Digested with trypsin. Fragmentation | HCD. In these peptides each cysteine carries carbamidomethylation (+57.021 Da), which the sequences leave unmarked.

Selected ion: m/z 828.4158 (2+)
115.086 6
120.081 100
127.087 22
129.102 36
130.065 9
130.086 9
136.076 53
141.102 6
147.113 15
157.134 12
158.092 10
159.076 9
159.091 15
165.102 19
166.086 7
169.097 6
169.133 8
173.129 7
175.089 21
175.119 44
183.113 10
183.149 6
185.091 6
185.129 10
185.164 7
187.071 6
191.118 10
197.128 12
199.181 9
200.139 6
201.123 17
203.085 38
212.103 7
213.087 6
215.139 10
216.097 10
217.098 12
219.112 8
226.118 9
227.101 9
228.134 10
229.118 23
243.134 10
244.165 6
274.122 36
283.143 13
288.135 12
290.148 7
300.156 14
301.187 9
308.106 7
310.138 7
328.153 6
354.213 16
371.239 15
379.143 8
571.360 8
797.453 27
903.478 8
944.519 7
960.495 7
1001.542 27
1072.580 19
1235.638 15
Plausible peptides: {"MAAFYAGFPETVPVR": "confident"}
Mods: none; Chemical formula: C78H114N18O20S; Precursor mass error: -0.4 ppm; Matched intensity: 57%; Precursor neutral mass: 1654.817 Da
Peak annotations:
115.086 6 ?
120.081 100 imm(F)
127.087 22 ?
129.102 36 ?
130.065 9 ?
130.086 9 ?
136.076 53 imm(Y)
141.102 6 ?
147.113 15 ?
157.134 12 ?
158.092 10 y1-NH3
159.076 9 ?
159.091 15 ?
165.102 19 ?
166.086 7 ?
169.097 6 ?
169.133 8 int. VP-CO
173.129 7 int. TV-CO
175.089 21 a2
175.119 44 y1
183.113 10 int. TV-H2O
183.149 6 ?
185.091 6 ?
185.129 10 ?
185.164 7 ?
187.071 6 ?
191.118 10 int. AF-CO
197.128 12 int. VP
199.181 9 ?
200.139 6 ?
201.123 17 int. TV
203.085 38 b2
212.103 7 ?
213.087 6 ?
215.139 10 ?
216.097 10 ?
217.098 12 ?
219.112 8 int. AF
226.118 9 ?
227.101 9 int. PE
228.134 10 ?
229.118 23 ?
243.134 10 ?
244.165 6 ?
274.122 36 b3
283.143 13 ?
288.135 12 ?
290.148 7 int. AAF
300.156 14 ?
301.187 9 ?
308.106 7 ?
310.138 7 int. PET-H2O
328.153 6 int. PET
354.213 16 y3-NH3
371.239 15 y3
379.143 8 ?
571.360 8 y5
797.453 27 y7
903.478 8 ?
944.519 7 y8
960.495 7 ?
1001.542 27 y9
1072.580 19 y10
1235.638 15 y11